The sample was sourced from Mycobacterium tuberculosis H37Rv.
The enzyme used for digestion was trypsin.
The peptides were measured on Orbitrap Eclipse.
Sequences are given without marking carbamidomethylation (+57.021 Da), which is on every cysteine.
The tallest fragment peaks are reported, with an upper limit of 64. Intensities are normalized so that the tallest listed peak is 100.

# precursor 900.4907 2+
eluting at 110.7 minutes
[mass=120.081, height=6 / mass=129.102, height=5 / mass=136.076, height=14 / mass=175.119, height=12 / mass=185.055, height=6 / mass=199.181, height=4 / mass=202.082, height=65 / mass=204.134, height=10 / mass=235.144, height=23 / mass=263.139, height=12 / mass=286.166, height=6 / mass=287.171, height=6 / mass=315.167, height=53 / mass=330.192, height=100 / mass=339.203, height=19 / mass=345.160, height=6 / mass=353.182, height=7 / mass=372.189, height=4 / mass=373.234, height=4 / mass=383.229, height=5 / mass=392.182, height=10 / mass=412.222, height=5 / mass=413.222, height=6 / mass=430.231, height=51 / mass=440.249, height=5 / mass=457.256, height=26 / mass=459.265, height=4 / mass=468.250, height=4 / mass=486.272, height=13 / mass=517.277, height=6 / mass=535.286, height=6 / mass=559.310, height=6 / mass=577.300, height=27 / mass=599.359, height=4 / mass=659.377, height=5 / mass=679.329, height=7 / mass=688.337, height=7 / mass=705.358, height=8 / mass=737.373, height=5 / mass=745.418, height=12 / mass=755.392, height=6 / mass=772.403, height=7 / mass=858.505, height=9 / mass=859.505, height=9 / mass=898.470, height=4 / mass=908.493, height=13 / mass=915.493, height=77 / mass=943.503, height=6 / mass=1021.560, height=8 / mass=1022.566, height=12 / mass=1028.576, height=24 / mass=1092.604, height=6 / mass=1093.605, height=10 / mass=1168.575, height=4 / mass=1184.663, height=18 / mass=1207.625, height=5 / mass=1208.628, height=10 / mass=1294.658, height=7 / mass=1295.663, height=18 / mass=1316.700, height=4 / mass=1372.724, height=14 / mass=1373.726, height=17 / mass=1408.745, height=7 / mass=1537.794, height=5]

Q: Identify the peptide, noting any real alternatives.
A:
* SNLIGMGVIPLQFPEGK - secure

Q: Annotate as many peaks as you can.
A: 120.081: Imm-F; 129.102: y1-H2O; 185.055: b2-NH3; 202.082: b2; 204.134: y2; 287.171: a3; 315.167: b3; 339.203: internal-PLQ; 345.160: internal-GMGV; 412.222: y4-H2O; 430.231: y4; 468.250: b5-NH3; 486.272: internal-PLQF; 577.300: y5; 688.337: y6-NH3; 705.358: y6; 772.403: b8; 898.470: y8-NH3; 915.493: y8; 1028.576: y9; 1184.663: y11; 1372.724: y13; 1373.726: y13+i
Probable second peptide in the scan: YVELSDAYLSVAEALR/2 at m/z 899.96, with 175.119: y1; 263.139: b2; 392.182: b3; 745.418: y7; 858.505: y8; 1092.604: y10; 1207.625: y11; 1294.658: y12